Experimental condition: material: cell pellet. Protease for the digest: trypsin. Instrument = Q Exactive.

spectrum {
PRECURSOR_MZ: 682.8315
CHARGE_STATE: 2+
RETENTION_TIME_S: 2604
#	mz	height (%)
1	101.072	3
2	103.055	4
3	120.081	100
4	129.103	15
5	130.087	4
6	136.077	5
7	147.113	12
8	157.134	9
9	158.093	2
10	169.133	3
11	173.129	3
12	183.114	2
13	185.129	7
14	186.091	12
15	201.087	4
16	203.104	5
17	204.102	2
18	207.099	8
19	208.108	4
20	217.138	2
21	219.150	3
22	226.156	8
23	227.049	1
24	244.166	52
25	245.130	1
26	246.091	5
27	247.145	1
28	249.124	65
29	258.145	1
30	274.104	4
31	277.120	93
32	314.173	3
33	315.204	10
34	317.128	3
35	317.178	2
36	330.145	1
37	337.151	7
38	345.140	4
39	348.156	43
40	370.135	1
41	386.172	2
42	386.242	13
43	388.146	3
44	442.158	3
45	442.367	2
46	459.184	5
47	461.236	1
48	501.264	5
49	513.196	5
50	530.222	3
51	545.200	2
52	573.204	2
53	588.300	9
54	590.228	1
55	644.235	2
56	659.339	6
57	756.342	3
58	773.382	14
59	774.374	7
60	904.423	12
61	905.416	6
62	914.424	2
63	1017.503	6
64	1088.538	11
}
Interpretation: FEALMNASDAAPK, 99%
Modified residues: none; Elemental formula: C59H93N15O20S; Calculated monoisotopic mass: 1363.6442 Da; Precursor mass error: +3.1 ppm; Bond coverage: 11 of 12
Peak annotations: 120.081 imm(F), 277.120 b2, 249.124 a2, 244.166 y2, 348.156 b3, 129.103 y1-H2O, 773.382 y8, 386.242 y4, 147.113 y1, 904.423 y9, 1088.538 y11, 315.204 y3, 157.134 int AL-CO, 588.300 y6, 226.156 y2-H2O, 185.129 int AL, 1017.503 y10, 659.339 y7, 501.264 y5, 246.091 int MN, 274.104 int ASD, 130.087 y1-NH3, 201.087 int EA, 345.140 int ASDA, 388.146 int NASD, 317.128 int MNA, 314.173 int EAL, 217.138 int LM-CO, 330.145 b3-H2O, 245.130 int LM, 461.236 b4